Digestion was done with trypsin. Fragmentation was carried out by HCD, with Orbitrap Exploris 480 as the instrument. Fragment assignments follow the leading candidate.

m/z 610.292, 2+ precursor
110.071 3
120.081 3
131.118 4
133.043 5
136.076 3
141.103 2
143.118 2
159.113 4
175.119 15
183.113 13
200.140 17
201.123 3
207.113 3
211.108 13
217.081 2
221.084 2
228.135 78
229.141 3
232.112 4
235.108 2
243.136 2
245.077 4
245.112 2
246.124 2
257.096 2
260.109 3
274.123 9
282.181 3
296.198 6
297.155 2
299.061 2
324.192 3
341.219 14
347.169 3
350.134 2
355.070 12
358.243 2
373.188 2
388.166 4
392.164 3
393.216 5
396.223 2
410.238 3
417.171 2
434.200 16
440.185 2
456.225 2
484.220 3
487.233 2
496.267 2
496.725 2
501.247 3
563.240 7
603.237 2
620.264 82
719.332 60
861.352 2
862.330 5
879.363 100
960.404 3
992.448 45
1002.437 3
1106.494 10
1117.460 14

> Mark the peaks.
133.043 immonium C(cam); 175.119 y1; 200.140 a2; 211.108 b2-NH3; 217.081 int. ES; 228.135 b2; 274.123 int. IC[Carbamidomethyl]; 324.192 b3-NH3; 341.219 b3; 347.169 y3; 373.188 int. IC[Carbamidomethyl]V; 388.166 int. NIC[Carbamidomethyl]; 417.171 y4-NH3; 434.200 y4; 440.185 y8++; 484.220 b4-NH3; 487.233 int. NIC[Carbamidomethyl]V; 496.725 y9++; 501.247 b4; 563.240 y5; 603.237 y6-NH3; 620.264 y6; 719.332 y7; 861.352 y8-H2O; 862.330 y8-NH3; 879.363 y8; 992.448 y9; 1106.494 y10

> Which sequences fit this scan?
LNIC[Carbamidomethyl]VGESGDR (confidence 99%)

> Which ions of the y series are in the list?
y1, y3, y4, y5, y6, y7, y8, y9 and y10.

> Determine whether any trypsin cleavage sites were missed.
Missed sites: 0.

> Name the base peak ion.
m/z 879.363 is labelled y8, which refers to the last 8 residues (CVGESGDR), charge 1+.